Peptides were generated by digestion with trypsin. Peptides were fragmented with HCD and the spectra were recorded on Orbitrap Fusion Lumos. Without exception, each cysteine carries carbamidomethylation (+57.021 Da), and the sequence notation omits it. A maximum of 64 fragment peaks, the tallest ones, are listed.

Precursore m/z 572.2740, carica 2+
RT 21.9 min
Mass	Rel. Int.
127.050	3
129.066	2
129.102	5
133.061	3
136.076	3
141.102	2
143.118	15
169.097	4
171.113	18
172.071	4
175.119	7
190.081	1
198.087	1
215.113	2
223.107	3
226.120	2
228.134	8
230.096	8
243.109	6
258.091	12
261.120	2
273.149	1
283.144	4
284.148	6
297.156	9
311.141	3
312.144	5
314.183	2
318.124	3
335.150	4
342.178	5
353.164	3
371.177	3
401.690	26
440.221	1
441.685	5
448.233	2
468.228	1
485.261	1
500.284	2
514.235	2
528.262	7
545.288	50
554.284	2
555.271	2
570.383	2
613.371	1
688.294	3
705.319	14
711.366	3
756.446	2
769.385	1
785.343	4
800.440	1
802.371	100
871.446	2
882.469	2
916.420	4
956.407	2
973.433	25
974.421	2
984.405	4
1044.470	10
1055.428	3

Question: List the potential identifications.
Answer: VAGNPCPICR
Est. probability: 99%
Competing matches: none in contention

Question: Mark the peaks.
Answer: 129.066 internal AG; 143.118 a2; 171.113 b2; 172.071 internal GN; 175.119 y1; 228.134 b3; 230.096 internal PC-CO; 243.109 internal AGN; 258.091 internal PC; 314.183 a4; 318.124 y2-NH3; 335.150 y2; 342.178 b4; 353.164 y5(2+); 371.177 internal CPI; 401.690 y6(2+); 448.233 y3; 468.228 internal PCPI; 528.262 y4-NH3; 545.288 y4; 688.294 y5-NH3; 705.319 y5; 785.343 y6-NH3; 802.371 y6; 916.420 y7; 956.407 y8-NH3; 973.433 y8; 1044.470 y9